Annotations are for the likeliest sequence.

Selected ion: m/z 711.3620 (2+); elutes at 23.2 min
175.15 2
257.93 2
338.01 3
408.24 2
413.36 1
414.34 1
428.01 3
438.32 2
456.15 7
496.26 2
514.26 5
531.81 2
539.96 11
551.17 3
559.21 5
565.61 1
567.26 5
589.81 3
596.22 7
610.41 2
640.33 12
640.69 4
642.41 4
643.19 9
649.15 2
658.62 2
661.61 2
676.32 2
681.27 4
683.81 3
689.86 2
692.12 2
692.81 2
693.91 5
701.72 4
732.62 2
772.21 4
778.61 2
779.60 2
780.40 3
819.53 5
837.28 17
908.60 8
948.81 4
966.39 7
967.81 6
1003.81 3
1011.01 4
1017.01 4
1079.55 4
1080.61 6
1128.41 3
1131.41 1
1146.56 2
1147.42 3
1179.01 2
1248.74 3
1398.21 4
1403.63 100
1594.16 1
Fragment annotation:
175.15,y1 +R
514.26,y4 +THT
643.19,y5 +E
780.40,y6 +H
837.28,y7 +G
966.39,y8 +E
1079.55,y9 +I
539.96,y9 2+
589.81,y10 2+ +V
640.33,y11 2+ +T
456.15,b5
642.41,b7 +EG
908.60,b9 +HE
1146.56,b11 +TH
819.53,y7-H2O
438.32,b5-H2O
567.26,b6-H2O
1128.41,b11-H2O
Putative peptide: AATVIEGHETHTR (confidence 99%)
Calculated mass: 1420.7059 Da
From protein: Glyceraldehyde-3-phosphate dehydrogenase (gapB, A0A975BXS3)
Species: Desulfonema magnum
Order not fixed by the main ion series: T10-H11

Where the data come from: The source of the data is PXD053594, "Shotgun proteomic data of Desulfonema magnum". The sample originates from Desulfonema magnum str. Montpellier. Protein digestion was performed with trypsin. Instrument of acquisition: Bruker Daltonics amaZon series. Fragment tolerance: 0.5 m/z.